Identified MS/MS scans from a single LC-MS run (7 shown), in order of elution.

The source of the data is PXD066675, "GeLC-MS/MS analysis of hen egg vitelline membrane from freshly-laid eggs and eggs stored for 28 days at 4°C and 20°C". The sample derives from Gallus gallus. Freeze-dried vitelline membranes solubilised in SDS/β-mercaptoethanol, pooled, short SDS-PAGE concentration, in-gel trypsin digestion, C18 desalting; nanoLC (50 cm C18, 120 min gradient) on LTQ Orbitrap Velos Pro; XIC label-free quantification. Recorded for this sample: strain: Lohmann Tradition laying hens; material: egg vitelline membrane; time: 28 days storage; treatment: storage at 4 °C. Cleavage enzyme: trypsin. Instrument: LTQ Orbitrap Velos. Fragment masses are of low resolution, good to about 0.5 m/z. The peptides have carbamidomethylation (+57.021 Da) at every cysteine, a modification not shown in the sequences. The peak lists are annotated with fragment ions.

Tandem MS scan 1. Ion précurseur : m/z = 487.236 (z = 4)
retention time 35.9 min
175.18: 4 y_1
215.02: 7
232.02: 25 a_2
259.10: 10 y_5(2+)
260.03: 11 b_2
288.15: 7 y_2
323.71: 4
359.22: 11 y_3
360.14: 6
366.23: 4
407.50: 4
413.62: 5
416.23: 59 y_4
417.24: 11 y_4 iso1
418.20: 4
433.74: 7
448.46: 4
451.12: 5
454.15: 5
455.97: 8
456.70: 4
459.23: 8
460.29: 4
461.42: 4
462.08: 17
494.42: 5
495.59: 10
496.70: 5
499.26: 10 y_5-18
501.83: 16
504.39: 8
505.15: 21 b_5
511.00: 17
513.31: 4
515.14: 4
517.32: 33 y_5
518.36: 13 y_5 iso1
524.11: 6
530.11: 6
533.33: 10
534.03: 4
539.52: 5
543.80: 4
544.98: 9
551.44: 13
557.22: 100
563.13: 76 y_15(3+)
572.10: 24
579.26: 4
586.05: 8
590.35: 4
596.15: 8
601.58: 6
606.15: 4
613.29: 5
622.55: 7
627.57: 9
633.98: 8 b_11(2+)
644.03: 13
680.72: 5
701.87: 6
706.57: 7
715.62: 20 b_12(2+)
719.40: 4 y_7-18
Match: CVASSHEKYFGYTGALR
P(correct): 99%
PTMs: only the fixed ones | Share of listed intensity explained: 43% | Neutral mass: 1944.915 Da

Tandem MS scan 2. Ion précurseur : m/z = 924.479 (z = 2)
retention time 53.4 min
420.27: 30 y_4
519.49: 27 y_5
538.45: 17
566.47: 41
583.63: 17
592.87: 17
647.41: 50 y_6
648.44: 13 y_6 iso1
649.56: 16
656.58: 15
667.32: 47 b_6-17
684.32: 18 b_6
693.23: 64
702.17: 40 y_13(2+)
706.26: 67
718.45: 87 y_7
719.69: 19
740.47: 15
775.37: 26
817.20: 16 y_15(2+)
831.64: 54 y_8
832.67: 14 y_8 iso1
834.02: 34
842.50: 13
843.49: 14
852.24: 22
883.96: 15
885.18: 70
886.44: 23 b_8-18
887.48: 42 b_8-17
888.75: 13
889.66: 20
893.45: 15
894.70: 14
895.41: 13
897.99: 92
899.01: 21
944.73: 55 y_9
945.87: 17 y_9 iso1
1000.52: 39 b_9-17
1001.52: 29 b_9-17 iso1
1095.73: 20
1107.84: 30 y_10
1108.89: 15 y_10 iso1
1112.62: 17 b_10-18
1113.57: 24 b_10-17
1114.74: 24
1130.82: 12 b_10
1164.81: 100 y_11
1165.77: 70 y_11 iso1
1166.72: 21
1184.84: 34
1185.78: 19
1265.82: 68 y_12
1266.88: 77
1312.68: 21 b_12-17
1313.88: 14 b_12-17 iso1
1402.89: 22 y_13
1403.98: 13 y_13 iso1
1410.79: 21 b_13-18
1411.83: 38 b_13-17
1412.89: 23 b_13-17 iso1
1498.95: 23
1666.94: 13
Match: QSTEHTGYLLAQVSSVK
P(correct): 99%
PTMs: none | Share of listed intensity explained: 55% | Neutral mass: 1846.943 Da

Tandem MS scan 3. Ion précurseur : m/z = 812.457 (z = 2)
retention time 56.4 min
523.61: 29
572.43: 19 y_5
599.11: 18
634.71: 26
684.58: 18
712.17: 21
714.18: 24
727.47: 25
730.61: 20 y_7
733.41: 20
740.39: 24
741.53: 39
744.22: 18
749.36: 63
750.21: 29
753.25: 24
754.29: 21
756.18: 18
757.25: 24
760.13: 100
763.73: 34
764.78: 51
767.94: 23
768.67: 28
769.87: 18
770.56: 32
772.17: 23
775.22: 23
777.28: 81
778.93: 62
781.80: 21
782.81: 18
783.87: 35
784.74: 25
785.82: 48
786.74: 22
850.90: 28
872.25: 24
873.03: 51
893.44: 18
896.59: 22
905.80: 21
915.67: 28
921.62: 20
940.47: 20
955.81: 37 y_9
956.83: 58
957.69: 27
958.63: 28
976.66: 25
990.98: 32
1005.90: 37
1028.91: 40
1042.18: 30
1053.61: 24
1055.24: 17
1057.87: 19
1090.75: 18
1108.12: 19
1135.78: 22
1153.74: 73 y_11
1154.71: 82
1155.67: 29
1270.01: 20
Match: VSAVNPTPQGTQALLK
P(correct): 90%
PTMs: none | Share of listed intensity explained: 7% | Source protein: Glypican 4 (GPC4, A0A8V0Z7Y7) | Neutral mass: 1622.899 Da

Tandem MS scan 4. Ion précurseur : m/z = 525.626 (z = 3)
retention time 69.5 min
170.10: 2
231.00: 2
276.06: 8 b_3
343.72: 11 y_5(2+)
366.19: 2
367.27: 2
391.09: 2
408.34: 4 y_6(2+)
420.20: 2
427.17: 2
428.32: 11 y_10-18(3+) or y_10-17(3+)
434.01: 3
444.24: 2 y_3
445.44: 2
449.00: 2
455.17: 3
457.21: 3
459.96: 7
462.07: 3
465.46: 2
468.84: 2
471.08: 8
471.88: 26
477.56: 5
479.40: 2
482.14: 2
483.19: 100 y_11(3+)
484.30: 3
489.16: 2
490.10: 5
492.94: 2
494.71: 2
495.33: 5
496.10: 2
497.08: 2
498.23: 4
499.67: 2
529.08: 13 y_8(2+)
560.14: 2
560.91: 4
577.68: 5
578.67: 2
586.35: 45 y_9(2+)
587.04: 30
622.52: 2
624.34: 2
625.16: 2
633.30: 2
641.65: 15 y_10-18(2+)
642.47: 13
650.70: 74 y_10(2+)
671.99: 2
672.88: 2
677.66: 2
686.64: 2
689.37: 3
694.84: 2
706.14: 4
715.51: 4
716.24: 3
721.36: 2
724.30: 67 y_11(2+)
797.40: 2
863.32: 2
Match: GAFQDLKELERLR
P(correct): 99%
PTMs: none | Share of listed intensity explained: 62% | Source protein: Slit homolog 2 protein (SLIT2, A0A8V0Y6V4) | Neutral mass: 1573.856 Da

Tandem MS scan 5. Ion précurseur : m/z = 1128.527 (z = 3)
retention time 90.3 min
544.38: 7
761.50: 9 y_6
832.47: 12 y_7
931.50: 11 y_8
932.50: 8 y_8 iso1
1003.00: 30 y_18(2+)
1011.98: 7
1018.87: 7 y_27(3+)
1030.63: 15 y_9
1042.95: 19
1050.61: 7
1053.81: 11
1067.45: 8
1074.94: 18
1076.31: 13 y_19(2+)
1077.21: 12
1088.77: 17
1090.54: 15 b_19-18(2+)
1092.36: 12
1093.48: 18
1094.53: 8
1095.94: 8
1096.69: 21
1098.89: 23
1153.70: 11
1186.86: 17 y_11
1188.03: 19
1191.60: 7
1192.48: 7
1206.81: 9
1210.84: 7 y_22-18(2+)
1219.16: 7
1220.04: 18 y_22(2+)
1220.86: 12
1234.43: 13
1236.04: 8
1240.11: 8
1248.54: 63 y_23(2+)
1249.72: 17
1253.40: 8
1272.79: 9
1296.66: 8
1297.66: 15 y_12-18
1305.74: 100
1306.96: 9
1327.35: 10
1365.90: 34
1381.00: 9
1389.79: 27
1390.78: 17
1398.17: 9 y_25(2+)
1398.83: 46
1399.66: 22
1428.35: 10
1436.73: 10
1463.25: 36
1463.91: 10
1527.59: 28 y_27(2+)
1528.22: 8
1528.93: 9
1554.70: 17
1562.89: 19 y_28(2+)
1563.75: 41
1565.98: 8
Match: VCAEEWNGGETFGCSVREEGVVVAEESIRK
P(correct): 90%
PTMs: only the fixed ones | Share of listed intensity explained: 28% | Source protein: Ig-like domain-containing protein (A0A8V0XEJ5) | Neutral mass: 3382.559 Da

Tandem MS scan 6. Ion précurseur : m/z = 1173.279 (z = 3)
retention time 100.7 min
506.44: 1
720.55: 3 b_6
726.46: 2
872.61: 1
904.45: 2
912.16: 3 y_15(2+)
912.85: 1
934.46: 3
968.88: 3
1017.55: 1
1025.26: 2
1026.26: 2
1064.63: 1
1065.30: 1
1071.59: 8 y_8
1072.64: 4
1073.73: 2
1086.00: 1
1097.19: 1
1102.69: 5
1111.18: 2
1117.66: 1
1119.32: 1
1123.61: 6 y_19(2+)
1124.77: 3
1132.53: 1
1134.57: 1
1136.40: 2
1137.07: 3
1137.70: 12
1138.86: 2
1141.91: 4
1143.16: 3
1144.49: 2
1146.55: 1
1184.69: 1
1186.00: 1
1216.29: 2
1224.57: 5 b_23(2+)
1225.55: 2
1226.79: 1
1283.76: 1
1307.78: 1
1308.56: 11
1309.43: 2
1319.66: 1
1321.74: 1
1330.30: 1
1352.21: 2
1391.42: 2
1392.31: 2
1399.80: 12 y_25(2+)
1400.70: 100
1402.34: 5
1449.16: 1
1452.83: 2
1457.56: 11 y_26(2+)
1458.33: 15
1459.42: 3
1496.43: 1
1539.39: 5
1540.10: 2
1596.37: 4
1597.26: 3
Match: TLINYDPSPASNPVIIRTNPAVIPIECHYPR
P(correct): 90%
PTMs: only the fixed ones | Share of listed intensity explained: 17% | Source protein: Zona pellucida sperm-binding protein 3 (ZP3, P79762) | Neutral mass: 3516.815 Da

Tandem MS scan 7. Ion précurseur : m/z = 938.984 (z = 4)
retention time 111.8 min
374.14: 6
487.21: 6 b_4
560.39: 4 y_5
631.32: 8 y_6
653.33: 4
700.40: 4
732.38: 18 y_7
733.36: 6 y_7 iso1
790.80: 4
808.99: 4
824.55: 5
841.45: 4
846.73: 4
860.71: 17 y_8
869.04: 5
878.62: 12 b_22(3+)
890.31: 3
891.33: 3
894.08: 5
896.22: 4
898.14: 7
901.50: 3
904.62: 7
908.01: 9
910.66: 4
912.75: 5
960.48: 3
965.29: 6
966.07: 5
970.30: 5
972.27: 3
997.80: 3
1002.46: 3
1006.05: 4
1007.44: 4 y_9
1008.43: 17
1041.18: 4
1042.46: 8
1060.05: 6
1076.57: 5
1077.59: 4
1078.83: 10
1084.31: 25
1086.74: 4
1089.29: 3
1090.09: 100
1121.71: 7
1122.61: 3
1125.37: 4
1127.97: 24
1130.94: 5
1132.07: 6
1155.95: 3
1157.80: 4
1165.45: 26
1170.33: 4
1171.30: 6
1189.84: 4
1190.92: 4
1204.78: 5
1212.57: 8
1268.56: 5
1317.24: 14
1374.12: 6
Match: YPILPEYLQCVKELYRGGLEPINFQTAADQAR
P(correct): 90%
PTMs: only the fixed ones | Share of listed intensity explained: 14% | Neutral mass: 3751.907 Da